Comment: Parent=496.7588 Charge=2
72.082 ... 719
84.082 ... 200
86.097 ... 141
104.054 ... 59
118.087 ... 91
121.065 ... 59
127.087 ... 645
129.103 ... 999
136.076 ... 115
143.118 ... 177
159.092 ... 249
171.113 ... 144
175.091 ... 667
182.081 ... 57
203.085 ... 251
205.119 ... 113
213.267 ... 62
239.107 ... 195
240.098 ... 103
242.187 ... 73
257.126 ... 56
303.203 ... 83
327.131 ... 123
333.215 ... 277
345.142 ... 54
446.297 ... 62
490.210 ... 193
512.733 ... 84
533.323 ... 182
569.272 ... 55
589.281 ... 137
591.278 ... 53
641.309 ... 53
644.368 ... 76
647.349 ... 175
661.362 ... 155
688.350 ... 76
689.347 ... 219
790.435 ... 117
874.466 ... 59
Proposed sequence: AMEQSIKSV
Estimated probability: 0.99
Chemical formula: C41H73N11O15S | Precursor mass error: +2.2 ppm | Backbone bonds with an ion: 6 of 8 | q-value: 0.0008 | Taxon: Homo sapiens
Fragment ions: 72.08 [imm. V]; 84.08 [imm. K-NH3]; 86.10 [imm. L/I]; 104.05 [imm. M]; 118.09 [y1]; 175.09 [a2]; 203.09 [b2]; 205.12 [y2]; 327.13 [int(EQS-H2O)]; 333.22 [y3]; 345.14 [int(EQS)]; 446.30 [y4]; 533.32 [y5]; 644.37 [y6-NH3]; 790.44 [y7]
Looks chimeric with: RMSDVVKGV/2 at m/z 495.78, with 303.20 [y3]; 490.21 [b4]; 589.28 [b5]; 688.35 [b6]

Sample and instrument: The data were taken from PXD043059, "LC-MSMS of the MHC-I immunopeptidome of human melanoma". The origin of the sample is Homo sapiens. Sample conditions: extract: MHC class I immunoprecipitated peptides. Keep in mind that nobody digested this sample with a protease before measuring it. Instrument = orbitrap.